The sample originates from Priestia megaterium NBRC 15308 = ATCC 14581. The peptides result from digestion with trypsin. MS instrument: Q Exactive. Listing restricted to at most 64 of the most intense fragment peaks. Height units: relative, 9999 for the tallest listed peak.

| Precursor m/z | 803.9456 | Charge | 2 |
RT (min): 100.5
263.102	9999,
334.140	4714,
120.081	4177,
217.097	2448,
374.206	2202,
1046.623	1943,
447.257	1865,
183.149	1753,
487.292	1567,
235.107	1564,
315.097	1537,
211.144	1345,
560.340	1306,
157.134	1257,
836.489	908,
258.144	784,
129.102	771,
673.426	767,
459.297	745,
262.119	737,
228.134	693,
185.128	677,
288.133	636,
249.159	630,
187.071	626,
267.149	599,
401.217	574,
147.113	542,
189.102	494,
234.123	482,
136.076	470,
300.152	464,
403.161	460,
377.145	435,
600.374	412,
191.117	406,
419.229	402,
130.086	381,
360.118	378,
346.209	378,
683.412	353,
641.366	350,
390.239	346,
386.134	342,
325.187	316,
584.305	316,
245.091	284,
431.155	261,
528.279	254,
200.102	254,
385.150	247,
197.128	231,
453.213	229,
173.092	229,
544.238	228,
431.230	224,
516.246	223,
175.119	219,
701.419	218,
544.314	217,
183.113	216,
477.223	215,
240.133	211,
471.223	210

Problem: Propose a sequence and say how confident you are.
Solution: FDALNPIYIITAQK
Reliability: 99%

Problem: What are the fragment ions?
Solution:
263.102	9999 [b2],
334.140	4714 [b3],
120.081	4177 [immonium F],
217.097	2448 [?],
374.206	2202 [PIY internal],
1046.623	1943 [y9],
447.257	1865 [y4],
183.149	1753 [PI-CO internal],
487.292	1567 [PIYI internal],
235.107	1564 [a2],
315.097	1537 [?],
211.144	1345 [PI internal],
560.340	1306 [y5],
157.134	1257 [AL-CO internal],
836.489	908 [y7],
258.144	784 [y2-NH3],
129.102	771 [y1-H2O],
673.426	767 [y6],
459.297	745 [?],
262.119	737 [?],
228.134	693 [LN internal],
185.128	677 [AL internal],
288.133	636 [?],
249.159	630 [?],
187.071	626 [DA internal],
267.149	599 [?],
401.217	574 [?],
147.113	542 [y1],
189.102	494 [?],
234.123	482 [?],
136.076	470 [immonium Y],
300.152	464 [?],
403.161	460 [?],
377.145	435 [?],
600.374	412 [PIYII internal],
191.117	406 [?],
419.229	402 [?],
130.086	381 [y1-NH3],
360.118	378 [?],
346.209	378 [y3],
683.412	353 [?],
641.366	350 [?],
390.239	346 [IYI internal],
386.134	342 [?],
325.187	316 [LNP internal],
584.305	316 [?],
245.091	284 [b2-H2O],
431.155	261 [?],
528.279	254 [?],
200.102	254 [AQ internal],
385.150	247 [?],
197.128	231 [?],
453.213	229 [?],
173.092	229 [TA internal],
544.238	228 [b5-NH3],
431.230	224 [?],
516.246	223 [?],
175.119	219 [?],
701.419	218 [PIYIIT internal],
544.314	217 [?],
183.113	216 [?],
477.223	215 [?],
240.133	211 [?],
471.223	210 [?]

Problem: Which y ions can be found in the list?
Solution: y1, y3, y4, y5, y6, y7 and y9.